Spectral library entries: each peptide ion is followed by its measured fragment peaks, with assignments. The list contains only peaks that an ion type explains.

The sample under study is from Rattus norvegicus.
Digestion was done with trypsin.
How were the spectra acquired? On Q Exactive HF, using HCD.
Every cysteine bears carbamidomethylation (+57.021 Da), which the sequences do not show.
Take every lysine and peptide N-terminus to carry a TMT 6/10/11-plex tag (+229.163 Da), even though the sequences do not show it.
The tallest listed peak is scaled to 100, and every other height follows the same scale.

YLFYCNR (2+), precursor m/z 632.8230
112.087 , 11 [immonium R-NH3]
120.081 , 31 [immonium F]
133.043 , 17 [immonium C(cam)]
136.076 , 37 [immonium Y]
158.093 , 12 [y_1-NH3]
175.119 , 52 [y_1]
230.171 , 100 [cleaved tag]
272.137 , 11 [y_2-NH3]
365.238 , 10 [a_1]
393.235 , 22 [b_1]
506.319 , 24 [b_2]
624.306 , 10 [parent-NH3^2+]
653.391 , 34 [b_3]
759.323 , 11 [y_5]
788.456 , 6 [a_4]
816.453 , 20 [b_4]
872.405 , 20 [y_6]
976.488 , 9 [b_5]
Probability: 99%